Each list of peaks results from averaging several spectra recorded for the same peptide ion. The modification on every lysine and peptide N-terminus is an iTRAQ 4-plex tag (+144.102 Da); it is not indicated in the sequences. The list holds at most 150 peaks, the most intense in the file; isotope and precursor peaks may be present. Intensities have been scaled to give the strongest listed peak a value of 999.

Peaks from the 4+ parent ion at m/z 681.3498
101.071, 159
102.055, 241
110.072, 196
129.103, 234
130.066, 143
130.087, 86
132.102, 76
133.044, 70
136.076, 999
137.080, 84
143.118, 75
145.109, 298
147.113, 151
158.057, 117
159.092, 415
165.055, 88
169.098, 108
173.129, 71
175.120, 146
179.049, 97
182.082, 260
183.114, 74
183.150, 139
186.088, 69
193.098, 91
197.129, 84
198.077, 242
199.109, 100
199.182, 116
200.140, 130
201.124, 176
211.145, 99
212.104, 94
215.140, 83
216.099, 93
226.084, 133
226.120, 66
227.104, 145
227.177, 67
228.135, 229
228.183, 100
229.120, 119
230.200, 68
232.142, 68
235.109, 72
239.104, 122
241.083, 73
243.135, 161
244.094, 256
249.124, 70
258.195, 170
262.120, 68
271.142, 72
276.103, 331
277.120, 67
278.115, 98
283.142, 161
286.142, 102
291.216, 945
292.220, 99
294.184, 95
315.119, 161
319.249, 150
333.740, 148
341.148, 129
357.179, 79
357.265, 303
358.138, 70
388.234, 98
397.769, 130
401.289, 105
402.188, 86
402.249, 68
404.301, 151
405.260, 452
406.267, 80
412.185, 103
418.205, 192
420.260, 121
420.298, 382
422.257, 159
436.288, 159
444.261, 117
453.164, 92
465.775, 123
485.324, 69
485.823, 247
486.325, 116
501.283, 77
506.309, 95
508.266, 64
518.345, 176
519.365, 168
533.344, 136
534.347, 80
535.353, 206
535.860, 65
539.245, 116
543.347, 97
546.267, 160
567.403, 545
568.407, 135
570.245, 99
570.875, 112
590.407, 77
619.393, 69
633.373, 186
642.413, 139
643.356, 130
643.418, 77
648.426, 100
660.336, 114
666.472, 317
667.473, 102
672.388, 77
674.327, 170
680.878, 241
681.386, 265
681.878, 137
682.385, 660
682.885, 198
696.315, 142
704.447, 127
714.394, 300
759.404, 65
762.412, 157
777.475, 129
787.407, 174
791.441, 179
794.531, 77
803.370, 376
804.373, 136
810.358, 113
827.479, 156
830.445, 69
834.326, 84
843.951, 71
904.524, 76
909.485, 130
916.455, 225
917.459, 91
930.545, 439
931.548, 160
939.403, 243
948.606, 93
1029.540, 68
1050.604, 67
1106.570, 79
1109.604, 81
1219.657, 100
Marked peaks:
291.216,y1
405.260,y2
518.345,y3
633.373,y4
762.412,y5
909.485,y6
1109.604,y8
232.142,b1
418.205,b3
546.267,b4
674.327,b5
803.370,b6
916.455,b7
1029.540,b8
388.234,y2-NH3
101.071,immonium Q
102.055,immonium E
145.109,cleaved tag
292.220,y1 M+1
406.267,y2 M+1
804.373,b6 M+1
917.459,b7 M+1
Suggested sequence: SADQQEIINENNLSLFEDINK
Match confidence: confident, 99%
Other candidates: none found
Modifications: only the fixed ones; Elemental formula: C111[13C]6H188N30[15N]2O42; Matched intensity: 20%; Bond coverage: 14 of 20

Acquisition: Sample from Plasmodium falciparum. Fragmented by HCD.